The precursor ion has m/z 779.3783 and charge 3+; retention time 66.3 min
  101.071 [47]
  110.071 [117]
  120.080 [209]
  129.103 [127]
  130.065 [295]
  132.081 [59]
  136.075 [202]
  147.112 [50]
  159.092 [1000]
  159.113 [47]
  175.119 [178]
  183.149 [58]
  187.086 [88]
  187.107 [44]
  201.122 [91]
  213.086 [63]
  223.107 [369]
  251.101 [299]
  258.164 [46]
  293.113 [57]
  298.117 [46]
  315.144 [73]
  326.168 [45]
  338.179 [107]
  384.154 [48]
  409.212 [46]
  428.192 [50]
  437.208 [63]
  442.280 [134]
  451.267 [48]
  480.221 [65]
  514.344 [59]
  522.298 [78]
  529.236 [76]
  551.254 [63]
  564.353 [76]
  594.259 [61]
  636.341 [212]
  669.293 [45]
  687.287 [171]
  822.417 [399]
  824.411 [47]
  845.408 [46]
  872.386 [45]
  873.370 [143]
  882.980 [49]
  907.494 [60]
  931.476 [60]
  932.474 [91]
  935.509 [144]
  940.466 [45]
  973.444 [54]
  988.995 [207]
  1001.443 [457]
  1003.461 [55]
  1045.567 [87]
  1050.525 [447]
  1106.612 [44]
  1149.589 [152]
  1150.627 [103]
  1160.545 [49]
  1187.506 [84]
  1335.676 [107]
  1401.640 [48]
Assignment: NREEGTWQWVDIWNALYR
ID confidence: 99%
Lower-ranked matches: none found
Molecular formula: C107H150N30O30
Theoretical neutral mass: 2335.1134 Da
Error: -0.1 ppm
Matched intensity: 55%
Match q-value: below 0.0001
Observed mass: 2335.113 Da
Fragment ions:
| m/z | ion |
|---|---|
| 101.071 | immonium Q |
| 136.075 | immonium Y |
| 159.092 | immonium W |
| 175.119 | y1 |
| 315.144 | internal WQ |
| 338.179 | y2 |
| 428.192 | b7-H2O²⁺ |
| 451.267 | y3 |
| 522.298 | y4 |
| 529.236 | b4 |
| 594.259 | b9²⁺ |
| 636.341 | y5 |
| 669.293 | b6-H2O |
| 687.287 | b6 |
| 822.417 | y6 |
| 873.370 | b7 |
| 935.509 | y7 |
| 973.444 | a8 |
| 1001.443 | b8 |
| 1050.525 | y8 |
| 1149.589 | y9 |
| 1187.506 | b9 |
| 1335.676 | y10 |
| 1401.640 | b11 |

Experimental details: Taxonomy: Arabidopsis thaliana. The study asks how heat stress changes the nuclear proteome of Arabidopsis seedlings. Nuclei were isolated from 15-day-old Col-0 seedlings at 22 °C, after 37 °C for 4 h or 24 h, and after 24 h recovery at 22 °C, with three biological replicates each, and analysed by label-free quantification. Cleaved with trypsin. Spectra from Q Exactive Plus.